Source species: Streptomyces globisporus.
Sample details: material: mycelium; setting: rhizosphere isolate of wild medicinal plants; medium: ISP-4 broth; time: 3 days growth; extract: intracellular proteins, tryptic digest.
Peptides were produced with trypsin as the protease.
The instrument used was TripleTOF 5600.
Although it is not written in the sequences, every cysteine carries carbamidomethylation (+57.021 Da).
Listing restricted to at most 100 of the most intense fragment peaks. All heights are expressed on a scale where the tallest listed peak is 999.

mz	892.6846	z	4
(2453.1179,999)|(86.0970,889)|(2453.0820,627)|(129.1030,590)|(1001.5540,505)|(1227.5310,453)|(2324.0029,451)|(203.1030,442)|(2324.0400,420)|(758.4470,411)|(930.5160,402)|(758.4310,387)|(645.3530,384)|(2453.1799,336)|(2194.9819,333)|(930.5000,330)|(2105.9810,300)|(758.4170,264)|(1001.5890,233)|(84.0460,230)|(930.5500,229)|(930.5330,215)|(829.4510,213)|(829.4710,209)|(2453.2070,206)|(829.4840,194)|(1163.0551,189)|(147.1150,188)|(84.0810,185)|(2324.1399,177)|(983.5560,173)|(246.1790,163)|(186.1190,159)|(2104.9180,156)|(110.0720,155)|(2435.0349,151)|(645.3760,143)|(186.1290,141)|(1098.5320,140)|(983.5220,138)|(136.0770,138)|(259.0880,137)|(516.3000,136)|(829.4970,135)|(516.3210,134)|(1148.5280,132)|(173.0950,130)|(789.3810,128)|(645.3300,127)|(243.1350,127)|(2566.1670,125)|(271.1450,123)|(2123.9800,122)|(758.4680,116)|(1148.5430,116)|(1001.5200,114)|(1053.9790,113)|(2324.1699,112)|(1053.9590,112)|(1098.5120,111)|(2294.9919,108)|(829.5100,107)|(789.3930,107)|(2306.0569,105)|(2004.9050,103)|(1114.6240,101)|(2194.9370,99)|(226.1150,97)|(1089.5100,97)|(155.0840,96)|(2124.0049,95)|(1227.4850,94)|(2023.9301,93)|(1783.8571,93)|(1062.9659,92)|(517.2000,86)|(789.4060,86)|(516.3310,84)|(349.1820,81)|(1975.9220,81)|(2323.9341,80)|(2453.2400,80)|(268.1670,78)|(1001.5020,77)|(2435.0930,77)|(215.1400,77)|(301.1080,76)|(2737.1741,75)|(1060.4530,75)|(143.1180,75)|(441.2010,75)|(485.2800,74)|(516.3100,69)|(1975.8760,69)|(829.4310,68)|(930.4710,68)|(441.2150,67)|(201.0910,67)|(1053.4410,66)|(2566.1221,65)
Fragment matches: {"147.1150": "y1 +K", "246.1790": "y2 +V", "516.3100": "y5 +NGV", "645.3530": "y6 +E", "758.4470": "y7 +L", "829.4840": "y8 +A", "930.5330": "y9 +T", "1001.5540": "y10 +A", "349.1820": "b3 +YGK", "789.3930": "b8", "1148.5430": "b11 +PFD", "2023.9301": "b20", "1098.5120": "b22^2+ +TA", "1163.0551": "b23^2+ +E", "1227.5310": "b24^2+ +E", "129.1030": "y1-18", "983.5560": "y10-18", "1053.9790": "b21-18^2+", "1089.5100": "b22-18^2+", "84.0810": "imm. K-17", "86.0970": "imm. L/I", "110.0720": "imm. H", "136.0770": "imm. Y"}
Assignment: YGKPAGSQPFDFVFHGGSGSTAEEIATALENGVVK, very likely, 90%
Elemental formula: C160H239N41O52
Monoisotopic mass: 3566.7318 Da
Mass error: -6.3 ppm
Backbone bonds with an ion: 15 of 34
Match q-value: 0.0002
Stretches of unproven order: Y1-K3, P4-Q8, P9-D11, F12-S20, T21-A22, N31-V33